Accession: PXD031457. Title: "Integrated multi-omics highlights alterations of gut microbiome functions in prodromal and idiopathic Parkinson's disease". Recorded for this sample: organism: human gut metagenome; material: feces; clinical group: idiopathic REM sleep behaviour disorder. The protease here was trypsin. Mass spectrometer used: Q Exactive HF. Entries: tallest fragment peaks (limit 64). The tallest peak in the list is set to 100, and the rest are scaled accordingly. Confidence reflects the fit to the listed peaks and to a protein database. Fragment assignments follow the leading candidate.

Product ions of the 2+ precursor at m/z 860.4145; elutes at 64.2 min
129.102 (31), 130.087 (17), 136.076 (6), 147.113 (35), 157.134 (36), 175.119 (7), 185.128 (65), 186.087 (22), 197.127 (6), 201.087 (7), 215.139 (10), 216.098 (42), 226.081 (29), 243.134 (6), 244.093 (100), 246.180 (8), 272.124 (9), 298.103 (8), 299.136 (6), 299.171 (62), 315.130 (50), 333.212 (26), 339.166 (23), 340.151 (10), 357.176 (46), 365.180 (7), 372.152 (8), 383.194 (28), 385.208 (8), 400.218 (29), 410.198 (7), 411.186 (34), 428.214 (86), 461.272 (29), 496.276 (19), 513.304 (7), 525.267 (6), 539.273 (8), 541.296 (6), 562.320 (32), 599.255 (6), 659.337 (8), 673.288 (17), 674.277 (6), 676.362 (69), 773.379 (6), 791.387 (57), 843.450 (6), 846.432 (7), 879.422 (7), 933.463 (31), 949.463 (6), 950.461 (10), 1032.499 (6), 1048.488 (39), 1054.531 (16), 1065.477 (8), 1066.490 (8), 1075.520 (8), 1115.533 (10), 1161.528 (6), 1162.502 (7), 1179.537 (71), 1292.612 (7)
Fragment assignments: 129.10 y_1-H2O; 130.09 y_1-NH3; 147.11 y_1; 157.13 a_2; 185.13 b_2; 186.09 int AN; 215.14 int EI-CO; 216.10 int NT; 226.08 int NE-H2O; 243.13 int EI; 244.09 int NE; 246.18 y_2; 299.17 b_3; 315.13 int ANE; 333.21 y_3; 339.17 int NEI-H2O; 357.18 int NEI; 372.15 int AAN[Deamidated]N; 400.22 a_4; 410.20 b_4-H2O; 411.19 b_4-NH3; 428.21 b_4; 461.27 y_5; 513.30 a_5; 541.30 b_5; 562.32 y_6; 659.34 y_7-NH3; 676.36 y_7; 773.38 y_8-H2O; 791.39 y_8; 933.46 y_10; 1048.49 y_11; 1161.53 y_12-H2O; 1162.50 y_12-NH3; 1179.54 y_12; 1292.61 y_13
Ranked matches:
1. LANEIMDAAN[Deamidated]NTGASVK, 0.95
Monoisotopic mass: 1718.8145 Da; Precursor mass error: -0.0 ppm; Intensity explained: 82%; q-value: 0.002; Order taken from the database: L1-A2, G13-A14